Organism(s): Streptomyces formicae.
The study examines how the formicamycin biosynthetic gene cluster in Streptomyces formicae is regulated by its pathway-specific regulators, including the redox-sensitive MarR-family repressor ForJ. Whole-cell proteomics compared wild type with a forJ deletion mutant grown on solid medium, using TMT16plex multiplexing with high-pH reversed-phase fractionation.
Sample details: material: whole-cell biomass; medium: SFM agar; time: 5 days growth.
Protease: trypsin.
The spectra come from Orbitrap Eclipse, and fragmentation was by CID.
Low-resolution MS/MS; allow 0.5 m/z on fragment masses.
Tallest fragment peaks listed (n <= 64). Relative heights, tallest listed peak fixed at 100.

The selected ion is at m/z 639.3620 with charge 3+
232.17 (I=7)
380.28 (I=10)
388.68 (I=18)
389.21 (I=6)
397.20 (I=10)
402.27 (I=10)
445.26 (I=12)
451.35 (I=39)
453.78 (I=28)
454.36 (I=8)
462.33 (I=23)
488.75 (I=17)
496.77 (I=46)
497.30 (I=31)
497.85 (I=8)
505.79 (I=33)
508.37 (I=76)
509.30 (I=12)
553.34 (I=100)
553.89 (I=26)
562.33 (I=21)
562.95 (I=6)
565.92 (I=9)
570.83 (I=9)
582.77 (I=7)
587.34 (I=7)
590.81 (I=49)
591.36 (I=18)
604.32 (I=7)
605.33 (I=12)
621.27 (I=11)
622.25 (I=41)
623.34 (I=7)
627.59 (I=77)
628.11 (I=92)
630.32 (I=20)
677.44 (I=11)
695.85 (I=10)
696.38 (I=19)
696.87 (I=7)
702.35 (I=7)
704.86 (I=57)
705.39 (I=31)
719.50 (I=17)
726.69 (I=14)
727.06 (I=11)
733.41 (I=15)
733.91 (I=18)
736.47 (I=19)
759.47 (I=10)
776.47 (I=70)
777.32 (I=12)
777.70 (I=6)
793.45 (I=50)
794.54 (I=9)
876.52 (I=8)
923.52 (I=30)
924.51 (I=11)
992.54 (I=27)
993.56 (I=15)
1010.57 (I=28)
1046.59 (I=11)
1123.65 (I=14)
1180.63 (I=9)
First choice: (tmtpro)-GVTDVFSLGNNGK(tmtpro) 99%
Modifications: a TMTpro tag on the N-terminus and a TMTpro tag on K13 | Elemental formula: C72[13C]14H140N18[15N]4O26 | Calculated monoisotopic mass: 1915.0660 Da | Error: -1.0 ppm | Matched intensity: 59% | Protein match: Pyrrolo-quinoline quinone repeat domain-containing protein (KY5_3345c, A0A291QA52) | Protein positions: 452-464 | Taxon: Streptomyces formicae | Termini: one end was not made by the enzyme
Explained peaks:
397.20	y5(2+)
451.35	y1
462.33	b6(2+)
497.30	y7(2+)
505.79	b7(2+)
508.37	y2
509.30	y2 M+1
553.34	b8-18(2+)
562.33	b3 or b8(2+)
570.83	y8(2+)
590.81	b9(2+)
604.32	y3-18
605.33	y3-17
622.25	y3
623.34	y3 M+1
677.44	b4
695.85	b11-18(2+)
704.86	b11(2+)
719.50	y11-18(2+) or y4-17
733.41	b12(2+)
736.47	y4
776.47	b5
777.32	b5 M+1
793.45	y5
794.54	y5 M+1
923.52	b6
924.51	b6 M+1
992.54	b7-18
1010.57	b7
1123.65	b8
1180.63	b9